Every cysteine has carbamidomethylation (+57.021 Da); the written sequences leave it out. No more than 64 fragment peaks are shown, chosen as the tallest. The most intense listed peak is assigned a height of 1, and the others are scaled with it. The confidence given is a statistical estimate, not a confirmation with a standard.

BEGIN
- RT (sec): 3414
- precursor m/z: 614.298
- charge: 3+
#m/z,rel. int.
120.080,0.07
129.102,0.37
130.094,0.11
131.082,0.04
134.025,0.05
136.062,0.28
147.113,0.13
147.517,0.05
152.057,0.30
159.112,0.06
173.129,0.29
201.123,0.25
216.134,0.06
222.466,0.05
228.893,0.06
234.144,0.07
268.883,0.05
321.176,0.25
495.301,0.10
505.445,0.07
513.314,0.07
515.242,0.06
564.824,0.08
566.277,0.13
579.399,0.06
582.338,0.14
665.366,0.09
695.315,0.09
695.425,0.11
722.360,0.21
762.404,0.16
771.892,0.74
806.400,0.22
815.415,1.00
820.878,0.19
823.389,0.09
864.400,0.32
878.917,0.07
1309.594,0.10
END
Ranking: {"ISVGRLS(ph)PQQESSASSK": "99%"}
Mods: phosphorylation on S7 | Formula: C72H126N23O31P | Monoisotopic mass: 1839.8728 Da | Bond coverage: 8 of 16 | Taxon: Homo sapiens | Measured neutral mass: 1839.872 Da
Fragment annotation: 129.102 -> y1-H2O+, 147.113 -> y1+, 173.129 -> a2+, 201.123 -> b2+, 216.134 -> y2-H2O+, 234.144 -> y2+, 321.176 -> y3+, 495.301 -> b5-H2O+, 513.314 -> b5+, 566.277 -> y6+, 695.315 -> y7+, 695.425 -> b7-H3PO4+, 722.360 -> y14-H3PO4++, 771.892 -> y15-H3PO4++, 815.415 -> y16-H3PO4++, 820.878 -> y15++, 864.400 -> y16++

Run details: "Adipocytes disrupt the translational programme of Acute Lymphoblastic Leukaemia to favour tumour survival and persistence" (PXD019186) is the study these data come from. Taxon: Homo sapiens. Sample conditions: strain: Nalm-6; material: leukaemia cells isolated from co-culture; health: acute lymphoblastic leukaemia; medium: RPMI 1640 with 10% FBS; extract: phosphopeptides (TiO2 enrichment). Proteins were subjected to digestion with trypsin. Instrument for these spectra: Q Exactive.